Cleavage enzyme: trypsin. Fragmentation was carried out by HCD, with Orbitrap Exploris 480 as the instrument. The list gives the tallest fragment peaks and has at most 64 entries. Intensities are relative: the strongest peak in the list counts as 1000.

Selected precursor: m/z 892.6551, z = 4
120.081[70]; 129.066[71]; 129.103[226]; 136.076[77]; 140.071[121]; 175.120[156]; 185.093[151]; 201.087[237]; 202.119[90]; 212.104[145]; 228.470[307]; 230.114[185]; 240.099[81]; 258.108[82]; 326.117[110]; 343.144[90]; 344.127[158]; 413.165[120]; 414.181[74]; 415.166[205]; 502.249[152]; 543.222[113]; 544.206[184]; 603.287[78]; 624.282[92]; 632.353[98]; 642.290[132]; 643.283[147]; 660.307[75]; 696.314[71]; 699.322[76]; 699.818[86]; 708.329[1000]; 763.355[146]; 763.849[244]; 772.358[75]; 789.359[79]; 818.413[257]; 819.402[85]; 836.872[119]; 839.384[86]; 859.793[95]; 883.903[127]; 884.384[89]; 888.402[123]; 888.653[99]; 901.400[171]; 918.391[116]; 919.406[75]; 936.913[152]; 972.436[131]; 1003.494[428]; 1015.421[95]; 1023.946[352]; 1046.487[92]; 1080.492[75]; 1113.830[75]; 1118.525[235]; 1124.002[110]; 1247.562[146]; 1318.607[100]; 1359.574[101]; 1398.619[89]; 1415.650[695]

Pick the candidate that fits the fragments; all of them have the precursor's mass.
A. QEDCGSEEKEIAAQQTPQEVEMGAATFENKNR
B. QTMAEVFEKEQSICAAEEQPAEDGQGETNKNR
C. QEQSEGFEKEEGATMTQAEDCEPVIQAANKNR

Choose B, QTMAEVFEKEQSICAAEEQPAEDGQGETNKNR.

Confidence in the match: secure
Fragment ions: y1 (175.12), y5 (632.35), y7 (818.41), y9 (1003.49), y9++ (502.25), y10 (1118.53), y11 (1247.56), y11++ (624.28), y12 (1318.61), y13 (1415.65), y13++ (708.33), y14++ (772.36), y15++ (836.87), y16++ (901.40), y17++ (936.91), y18++ (972.44), y19++ (1023.95), y20++ (1080.49), y21++ (1124.00), b2 (230.11), b6 (660.31), b16++ (883.90), y13-NH3 (1398.62), y13-H2O++ (699.32), y13-NH3++ (699.82), y14-H2O++ (763.36), y14-NH3++ (763.85), y19-NH3++ (1015.42), b2-H2O (212.10), b3-H2O (343.14), b3-NH3 (344.13), b4-H2O (414.18), b4-NH3 (415.17), b5-H2O (543.22), b5-NH3 (544.21), b6-H2O (642.29), b6-NH3 (643.28), b7-H2O (789.36), b8-H2O (918.39), b9-H2O (1046.49), b12-NH3++ (696.31), b15-H2O++ (839.38), a2 (202.12), p-NH3++++ (888.40), int AE (201.09), int EQ-H2O (240.10), int EQ (258.11), int PAED (413.17), immonium F (120.08), p-NH3++++ 13C (888.65)